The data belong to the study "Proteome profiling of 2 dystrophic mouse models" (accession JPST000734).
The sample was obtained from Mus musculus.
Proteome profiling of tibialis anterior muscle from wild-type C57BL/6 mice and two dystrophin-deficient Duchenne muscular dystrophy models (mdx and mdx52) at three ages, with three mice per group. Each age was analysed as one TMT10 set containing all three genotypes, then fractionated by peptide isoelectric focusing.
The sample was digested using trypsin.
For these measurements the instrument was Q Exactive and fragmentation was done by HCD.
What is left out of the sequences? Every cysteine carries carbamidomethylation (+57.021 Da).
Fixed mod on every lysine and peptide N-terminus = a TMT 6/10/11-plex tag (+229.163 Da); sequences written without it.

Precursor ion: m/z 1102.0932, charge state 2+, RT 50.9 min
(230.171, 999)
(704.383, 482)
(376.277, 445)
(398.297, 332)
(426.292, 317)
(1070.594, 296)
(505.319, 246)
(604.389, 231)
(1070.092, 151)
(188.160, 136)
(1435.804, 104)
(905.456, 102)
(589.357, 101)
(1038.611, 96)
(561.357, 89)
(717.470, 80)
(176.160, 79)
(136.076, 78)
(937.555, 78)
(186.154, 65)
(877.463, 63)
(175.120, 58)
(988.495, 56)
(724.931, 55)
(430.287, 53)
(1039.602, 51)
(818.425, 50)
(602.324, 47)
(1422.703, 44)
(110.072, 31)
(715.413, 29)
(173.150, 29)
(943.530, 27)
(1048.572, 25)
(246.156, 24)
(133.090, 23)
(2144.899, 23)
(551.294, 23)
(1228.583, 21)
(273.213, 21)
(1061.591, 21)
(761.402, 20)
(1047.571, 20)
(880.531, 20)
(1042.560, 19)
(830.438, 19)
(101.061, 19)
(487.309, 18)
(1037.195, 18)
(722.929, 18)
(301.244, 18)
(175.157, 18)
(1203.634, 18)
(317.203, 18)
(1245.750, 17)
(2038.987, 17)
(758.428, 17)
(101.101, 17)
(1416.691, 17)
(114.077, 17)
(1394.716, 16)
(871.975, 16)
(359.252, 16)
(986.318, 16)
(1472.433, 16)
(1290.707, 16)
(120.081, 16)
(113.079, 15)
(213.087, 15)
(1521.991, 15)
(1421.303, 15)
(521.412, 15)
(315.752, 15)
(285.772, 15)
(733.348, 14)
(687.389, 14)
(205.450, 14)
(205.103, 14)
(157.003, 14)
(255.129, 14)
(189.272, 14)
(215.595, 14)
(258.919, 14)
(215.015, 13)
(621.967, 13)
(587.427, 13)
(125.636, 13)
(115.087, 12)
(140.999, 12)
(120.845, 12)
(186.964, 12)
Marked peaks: 376.28 y1, 505.32 y2, 604.39 y3, 717.47 y4, 880.53 y5, 937.56 y6, 1038.61 y7, 426.29 b2, 589.36 b3, 704.38 b4, 761.40 b5, 818.43 b6, 905.46 b7, 359.25 y1-NH3, 487.31 y2-H2O, 1435.80 y12-CH4SO, 988.50 b8-CH4SO, 398.30 a2, 561.36 a3, 877.46 a7, 1070.09 precursor-CH4SO++, 136.08 imm(Y), 230.17 cleaved tag, 1070.59 precursor-CH4SO++ iso1
Suggested sequence: PVYDGGSM(+15.99)ITGYIVEK
Assignment confidence: 99%
Mods: oxidation on M8
Formula: C94[13C]8H161N19[15N]2O30S
Theoretical neutral mass: 2202.1648 Da
Mass error: +3.2 ppm
Organism: Mus musculus